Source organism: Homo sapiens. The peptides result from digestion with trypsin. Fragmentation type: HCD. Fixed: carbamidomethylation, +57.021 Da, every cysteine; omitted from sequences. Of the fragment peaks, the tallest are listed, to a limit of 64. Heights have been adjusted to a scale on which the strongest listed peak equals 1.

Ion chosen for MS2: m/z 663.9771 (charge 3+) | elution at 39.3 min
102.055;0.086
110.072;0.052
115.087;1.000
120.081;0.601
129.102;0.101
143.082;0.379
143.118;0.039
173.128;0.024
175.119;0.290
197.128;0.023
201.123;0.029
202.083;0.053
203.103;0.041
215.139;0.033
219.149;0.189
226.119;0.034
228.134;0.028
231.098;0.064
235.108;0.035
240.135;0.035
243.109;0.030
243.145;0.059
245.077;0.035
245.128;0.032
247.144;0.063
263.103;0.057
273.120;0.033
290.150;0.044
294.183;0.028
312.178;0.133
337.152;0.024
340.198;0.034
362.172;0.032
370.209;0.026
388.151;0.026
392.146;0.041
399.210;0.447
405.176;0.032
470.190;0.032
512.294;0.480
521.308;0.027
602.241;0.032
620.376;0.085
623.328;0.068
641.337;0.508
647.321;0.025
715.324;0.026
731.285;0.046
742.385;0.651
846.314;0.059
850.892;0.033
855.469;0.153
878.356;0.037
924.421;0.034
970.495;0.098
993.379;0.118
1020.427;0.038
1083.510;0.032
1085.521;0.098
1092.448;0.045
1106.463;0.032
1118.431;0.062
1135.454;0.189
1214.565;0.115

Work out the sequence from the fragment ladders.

The 3+ precursor at m/z 663.9771 corresponds to a neutral mass of 1988.909 Da.

y ladder from the C-terminus, baseline water + proton = 19.018:
y1 175.119: +156.101 = R
y2 312.178: +137.059 = H
y3 399.210: +87.032 = S
y4 512.294: +113.084 = L/I
y5 641.337: +129.043 = E
y6 742.385: +101.048 = T
y7 855.469: +113.084 = L/I
y8 970.495: +115.026 = D
y9 1085.521: +115.026 = D
y10 1214.565: +129.044 = E
Remaining mass between the last y ion and MH+: 775.35 = a gap, not read here

b series read N-terminus first; origin at a proton (1.007):
b(n) 143.082: +142.075 = a gap consistent with A + A
b(n) 290.150: +147.068 = F
b(n) 405.176: +115.026 = D
b(n) 1020.427: +615.251 = a gap, not read here
b(n) 1135.454: +115.027 = D

Joining the ladders at b 405.176 and y 1214.565: 371.18 = a gap, not read here

So far the sequence reads [142.075 Da]FD[371.18 Da]EDDLTELSHR, with masses in place of the unread parts. L is written for L/I.

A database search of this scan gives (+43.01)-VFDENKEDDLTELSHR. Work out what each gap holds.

(+43.01)-V weighs 142.074, for the gap of 142.075.
ENK weighs 371.180, for the gap of 371.18.
Whole peptide: calculated 1988.908 Da, measured 1988.909.

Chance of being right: 99%
Peak identities: 115.09 [a1+], 742.39 [y6+], 120.08 [immonium F], 641.34 [y5+], 512.29 [y4+], 399.21 [y3+], 143.08 [b1+], 175.12 [y1+], 1135.45 [b9+], 855.47 [y7+], 312.18 [y2+], 1214.57 [y10+], 1085.52 [y9+], 970.50 [y8+], 102.06 [immonium E], 623.33 [y5-H2O+], 231.10 [int TE], 1118.43 [b9-NH3+], 243.15 [int NK], 263.10 [int FD], 110.07 [immonium H], 290.15 [b2+], 203.10 [int TE-CO], 392.15 [int FDE], 1020.43 [b8+], 245.08 [int DE], 235.11 [int FD-CO], 924.42 [y15++], 850.89 [y14++], 215.14 [int LT], 405.18 [b3+], 201.12 [int LS], 173.13 [int LS-CO], 197.13 [int LT-H2O]